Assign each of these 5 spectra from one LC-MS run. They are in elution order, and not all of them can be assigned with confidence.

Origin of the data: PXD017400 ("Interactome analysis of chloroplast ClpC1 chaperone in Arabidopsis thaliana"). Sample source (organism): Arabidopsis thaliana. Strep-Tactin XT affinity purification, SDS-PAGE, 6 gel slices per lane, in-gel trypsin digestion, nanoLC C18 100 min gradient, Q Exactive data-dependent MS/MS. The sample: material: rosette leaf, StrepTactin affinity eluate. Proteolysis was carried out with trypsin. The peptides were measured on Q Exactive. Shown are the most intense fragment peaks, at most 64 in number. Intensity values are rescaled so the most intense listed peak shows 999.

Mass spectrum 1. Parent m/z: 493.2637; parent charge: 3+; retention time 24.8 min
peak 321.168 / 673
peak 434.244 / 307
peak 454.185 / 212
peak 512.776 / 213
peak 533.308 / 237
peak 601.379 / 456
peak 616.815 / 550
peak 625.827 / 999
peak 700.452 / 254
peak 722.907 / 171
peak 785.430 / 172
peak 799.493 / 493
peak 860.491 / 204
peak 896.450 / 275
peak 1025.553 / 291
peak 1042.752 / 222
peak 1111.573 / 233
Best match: LNPEKDTFVLC(pam)K, possible
Interpreted peaks: 434.244: y3 | 512.776: y8++ | 533.308: y4 | 616.815: y10-H2O++ | 625.827: y10++ | 896.450: y7

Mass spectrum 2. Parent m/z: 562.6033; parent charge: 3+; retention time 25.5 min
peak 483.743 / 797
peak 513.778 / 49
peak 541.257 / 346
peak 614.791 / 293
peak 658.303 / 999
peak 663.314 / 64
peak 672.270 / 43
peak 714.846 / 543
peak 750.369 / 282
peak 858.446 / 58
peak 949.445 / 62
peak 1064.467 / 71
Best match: DAALSFN(deam)GTQYEGRR, probable
Interpreted peaks: 483.743: y8++ | 541.257: y9++ | 614.791: y10++ | 658.303: y11++ | 714.846: y12++ | 750.369: y13++ | 949.445: y8-NH3

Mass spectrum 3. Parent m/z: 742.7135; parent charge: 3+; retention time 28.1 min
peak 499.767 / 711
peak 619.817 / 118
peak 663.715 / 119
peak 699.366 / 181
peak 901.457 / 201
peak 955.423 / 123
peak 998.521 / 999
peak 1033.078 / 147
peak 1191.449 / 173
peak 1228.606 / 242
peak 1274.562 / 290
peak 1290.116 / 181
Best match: VKVDE(me)NVAETEPPKWWER, unlikely; VK(me)VDENVAETEPPKWWER, unlikely; VKVD(me)ENVAETEPPKWWER, unlikely
The site of the modification is ambiguous.
Interpreted peaks (best match): 499.767: b9++ | 699.366: b6 | 901.457: y6 | 998.521: b9 | 1228.606: b11

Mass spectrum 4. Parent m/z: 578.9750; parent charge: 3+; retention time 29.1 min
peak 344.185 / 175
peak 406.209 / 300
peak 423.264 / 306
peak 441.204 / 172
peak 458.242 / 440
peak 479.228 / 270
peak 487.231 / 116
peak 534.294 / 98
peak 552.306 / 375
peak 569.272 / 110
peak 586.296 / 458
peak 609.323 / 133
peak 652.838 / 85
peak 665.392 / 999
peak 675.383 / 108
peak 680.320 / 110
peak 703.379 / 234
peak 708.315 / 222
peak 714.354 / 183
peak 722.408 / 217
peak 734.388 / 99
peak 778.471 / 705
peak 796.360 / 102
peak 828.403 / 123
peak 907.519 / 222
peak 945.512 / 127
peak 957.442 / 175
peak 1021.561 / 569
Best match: (cam)-KSANQQNEILEYLK, possible; K(cam)SANQQNEILEYLK, unlikely
The site of the modification is ambiguous.
Interpreted peaks (best match): 423.264: y3 | 441.204: b4-NH3 | 458.242: b4 | 479.228: b8++ | 534.294: y4-H2O | 552.306: y4 | 569.272: b5-NH3 | 586.296: b5 | 665.392: y5 | 714.354: b6 | 778.471: y6 | 828.403: b7 | 907.519: y7 | 957.442: b8 | 1021.561: y8

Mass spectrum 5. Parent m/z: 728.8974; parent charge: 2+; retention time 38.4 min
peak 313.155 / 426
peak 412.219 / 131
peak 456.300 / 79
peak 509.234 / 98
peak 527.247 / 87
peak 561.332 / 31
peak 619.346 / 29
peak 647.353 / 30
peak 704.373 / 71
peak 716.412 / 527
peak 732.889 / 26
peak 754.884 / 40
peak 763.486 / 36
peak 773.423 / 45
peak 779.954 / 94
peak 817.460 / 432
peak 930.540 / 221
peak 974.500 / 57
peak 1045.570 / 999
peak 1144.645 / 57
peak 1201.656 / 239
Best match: (fo)-VQGVDITPYPIAR, probable
Interpreted peaks: 313.155: b3 | 412.219: b4 | 456.300: y4 | 509.234: b5-H2O | 527.247: b5 | 619.346: y5 | 716.412: y6 | 817.460: y7 | 930.540: y8 | 1045.570: y9 | 1144.645: y10 | 1201.656: y11